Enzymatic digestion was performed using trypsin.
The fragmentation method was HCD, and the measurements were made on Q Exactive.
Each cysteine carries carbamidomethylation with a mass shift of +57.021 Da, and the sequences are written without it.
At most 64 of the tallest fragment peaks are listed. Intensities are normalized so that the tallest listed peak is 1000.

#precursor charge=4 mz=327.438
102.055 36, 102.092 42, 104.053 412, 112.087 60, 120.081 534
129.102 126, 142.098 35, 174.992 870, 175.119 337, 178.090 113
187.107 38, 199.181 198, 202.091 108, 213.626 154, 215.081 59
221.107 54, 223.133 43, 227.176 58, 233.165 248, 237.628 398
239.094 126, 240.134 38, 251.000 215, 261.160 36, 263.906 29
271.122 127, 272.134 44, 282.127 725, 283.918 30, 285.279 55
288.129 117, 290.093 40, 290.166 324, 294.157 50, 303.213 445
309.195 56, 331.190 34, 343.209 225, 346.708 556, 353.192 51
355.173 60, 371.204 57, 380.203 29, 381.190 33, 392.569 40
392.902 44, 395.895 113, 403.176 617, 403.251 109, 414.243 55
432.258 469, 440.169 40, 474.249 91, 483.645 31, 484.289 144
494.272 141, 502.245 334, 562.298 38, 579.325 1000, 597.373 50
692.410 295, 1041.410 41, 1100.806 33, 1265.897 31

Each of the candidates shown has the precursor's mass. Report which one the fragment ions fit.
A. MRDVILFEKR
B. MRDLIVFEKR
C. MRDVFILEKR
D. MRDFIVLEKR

A (MRDVILFEKR). Matched fragment ions of the b and y series: 12 for A, 8 for B, 8 for C and 6 for D.

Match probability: 99%
Labelled peaks: y4 = 579.325; b3 = 403.176; y5 2+ = 346.708; imm F = 120.081; y3 = 432.258; y2 = 303.213; imm M = 104.053; y1 = 175.119; b4 = 502.245; y4 2+ = 290.166; y5 = 692.410; internal LF-CO = 233.165; internal IL-CO = 199.181; internal RDVI = 484.289; b2-NH3 = 271.122; y6 2+ = 403.251; b3 2+ = 202.091; a4 = 474.249; imm R-NH3 = 112.087; internal IL = 227.176; internal RDV = 371.204; y3-H2O = 414.243; y9 3+ 13C = 392.902; internal RD = 272.134; y9 3+ = 392.569; y4-NH3 = 562.298; internal LF = 261.160; imm E = 102.055